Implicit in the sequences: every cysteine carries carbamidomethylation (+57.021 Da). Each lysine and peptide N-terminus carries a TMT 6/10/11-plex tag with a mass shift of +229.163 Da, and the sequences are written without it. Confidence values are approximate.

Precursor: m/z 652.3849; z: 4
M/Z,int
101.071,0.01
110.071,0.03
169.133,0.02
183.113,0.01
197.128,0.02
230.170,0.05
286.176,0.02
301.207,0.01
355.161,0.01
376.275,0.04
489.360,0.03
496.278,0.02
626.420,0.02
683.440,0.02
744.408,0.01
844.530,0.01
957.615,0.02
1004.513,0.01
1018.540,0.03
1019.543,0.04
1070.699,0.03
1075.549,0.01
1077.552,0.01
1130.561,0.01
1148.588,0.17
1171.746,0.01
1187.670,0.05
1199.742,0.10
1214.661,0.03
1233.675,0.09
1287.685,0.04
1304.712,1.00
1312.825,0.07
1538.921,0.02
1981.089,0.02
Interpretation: KEQLLELPEQQEGHLK
Estimated probability: 99%
Elemental formula: C108[13C]12H199N26[15N]3O34; Calculated mass: 2605.5048 Da; Matched intensity: 23%; Cleavages seen: 10 of 15; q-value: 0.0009; Protein: Involucrin (IVL, P07476); Species: Homo sapiens; Measured neutral mass: 2605.510 Da; Order not shown by the fragments: K1-Q3, P8-E9, Q10-E12
Marked peaks: 376.275 -> y1 +K | 489.360 -> y2 +L | 626.420 -> y3 +H | 683.440 -> y4 +G | 844.530 -> b3 +KEQ | 957.615 -> b4 +L | 1070.699 -> b5 +L | 1199.742 -> b6 +E | 1312.825 -> b7 +L | 1538.921 -> b9 +PE | 1981.089 -> b13 | 1171.746 -> a6 | 355.161 -> internal-PEQ | 101.071 -> imm. Q | 110.071 -> imm. H | 230.170 -> cleaved tag

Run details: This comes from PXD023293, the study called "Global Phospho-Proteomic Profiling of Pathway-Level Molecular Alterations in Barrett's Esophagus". The sample comes from Homo sapiens. Enzymatic digestion was performed using trypsin. Analysis was carried out on Q Exactive HF-X. Where isotope peaks gave a fragment's charge, it was converted to its singly charged m/z.